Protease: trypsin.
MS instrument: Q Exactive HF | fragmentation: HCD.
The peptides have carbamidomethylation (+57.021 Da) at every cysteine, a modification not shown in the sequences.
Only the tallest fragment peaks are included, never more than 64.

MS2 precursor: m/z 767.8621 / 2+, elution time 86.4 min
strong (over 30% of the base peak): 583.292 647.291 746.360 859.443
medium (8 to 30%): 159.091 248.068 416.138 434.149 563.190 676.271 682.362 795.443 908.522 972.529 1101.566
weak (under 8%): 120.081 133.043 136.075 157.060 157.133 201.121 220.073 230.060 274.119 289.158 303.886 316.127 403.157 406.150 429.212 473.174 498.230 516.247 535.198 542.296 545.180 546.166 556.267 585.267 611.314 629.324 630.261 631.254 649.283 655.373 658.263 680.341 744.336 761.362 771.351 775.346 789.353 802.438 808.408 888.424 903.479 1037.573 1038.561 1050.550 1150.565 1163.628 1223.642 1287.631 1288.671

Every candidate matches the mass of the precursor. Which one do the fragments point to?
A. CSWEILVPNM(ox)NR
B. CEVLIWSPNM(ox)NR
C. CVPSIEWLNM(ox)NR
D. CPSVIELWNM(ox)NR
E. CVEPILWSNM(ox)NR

Option A, CSWEILVPNM(ox)NR. Matched ions (b and y): 13 for A, 3 for B, 1 for C, 1 for D and 1 for E.

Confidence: 0.99
Annotated peaks: a1 (133.043), immonium W (159.091), a2 (220.073), b2-H2O (230.060), b2 (248.068), int. SW (274.119), y2 (289.158), int. WE (316.127), int. SWE (403.157), a3 (406.150), b3-H2O (416.138), int. WEI (429.212), b3 (434.149), a4 (535.198), int. WEIL (542.296), b4-H2O (545.180), b4 (563.190), y5-CH4SO (583.292), y5-NH3 (630.261), y5 (647.291), b5-H2O (658.263), b5 (676.271), y6-CH4SO (682.362), y6 (746.360), a6 (761.362), b6-H2O (771.351), b6 (789.353), y7-CH4SO (795.443), y7 (859.443), b7 (888.424), y8-CH4SO (908.522), y8 (972.529), y9-CH4SO (1037.573), y9 (1101.566), y10-CH4SO (1223.642), y10 (1287.631)